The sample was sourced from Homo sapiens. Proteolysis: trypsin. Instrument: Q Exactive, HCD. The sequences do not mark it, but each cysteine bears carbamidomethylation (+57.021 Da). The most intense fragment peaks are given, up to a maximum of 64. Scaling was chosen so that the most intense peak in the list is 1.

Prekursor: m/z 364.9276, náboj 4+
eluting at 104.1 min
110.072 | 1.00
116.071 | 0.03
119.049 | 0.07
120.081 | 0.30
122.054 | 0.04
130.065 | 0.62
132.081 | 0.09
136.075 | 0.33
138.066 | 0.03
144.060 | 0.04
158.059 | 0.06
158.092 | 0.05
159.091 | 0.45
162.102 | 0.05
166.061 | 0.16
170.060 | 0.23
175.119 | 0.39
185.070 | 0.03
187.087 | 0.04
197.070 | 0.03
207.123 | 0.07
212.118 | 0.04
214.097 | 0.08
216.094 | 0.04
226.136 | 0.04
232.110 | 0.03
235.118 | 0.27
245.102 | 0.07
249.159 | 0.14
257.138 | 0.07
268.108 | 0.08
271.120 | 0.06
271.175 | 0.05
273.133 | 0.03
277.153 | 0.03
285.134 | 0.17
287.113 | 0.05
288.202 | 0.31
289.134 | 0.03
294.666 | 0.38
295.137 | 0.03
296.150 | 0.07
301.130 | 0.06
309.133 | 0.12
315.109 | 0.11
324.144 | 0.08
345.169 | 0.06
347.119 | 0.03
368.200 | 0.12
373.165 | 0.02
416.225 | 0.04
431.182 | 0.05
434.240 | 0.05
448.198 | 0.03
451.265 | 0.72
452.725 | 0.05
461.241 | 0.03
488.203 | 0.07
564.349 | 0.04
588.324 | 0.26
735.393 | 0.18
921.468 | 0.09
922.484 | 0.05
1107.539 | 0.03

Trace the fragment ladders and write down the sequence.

Neutral mass 1455.681 Da (precursor m/z 364.9276, 4+).

Take water plus a proton (19.018) as the start and read the y series from the C-terminus:
y1 175.119: +156.101 = R
y2 288.202: +113.083 = L/I
y3 451.265: +163.063 = Y
y4 588.324: +137.059 = H
y5 735.393: +147.069 = F
y6 921.468: +186.075 = W
MH+ exceeds the last y ion by 535.22, corresponding to an unresolved gap

The steps fix {535.22}WFHYLR, where a mass stands for residues that they leave open. Leu and Ile weigh the same, so both are written L.

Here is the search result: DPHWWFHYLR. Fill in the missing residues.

535.22: DPHW, 535.218 by calculation
The peptide's calculated mass is 1455.684 Da.

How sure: 0.99
Ions assigned: 175.119 = y1, 288.202 = y2, 451.265 = y3, 226.136 = y3(2+), 588.324 = y4, 294.666 = y4(2+), 735.393 = y5, 368.200 = y5(2+), 921.468 = y6, 461.241 = y6(2+), 158.092 = y1-NH3, 271.175 = y2-NH3, 434.240 = y3-NH3, 452.725 = y6-NH3(2+), 207.123 = internal-PH-CO, 235.118 = internal-PH, 249.159 = internal-YL-CO, 257.138 = internal-FH-CO, 273.133 = internal-HY-CO, 277.153 = internal-YL, 285.134 = internal-FH, 296.150 = internal-HW-CO, 301.130 = internal-HY, 324.144 = internal-HW, 345.169 = internal-WW-CO, 373.165 = internal-WW, 448.198 = internal-FHY, 110.072 = Imm-H, 120.081 = Imm-F, 136.075 = Imm-Y, 159.091 = Imm-W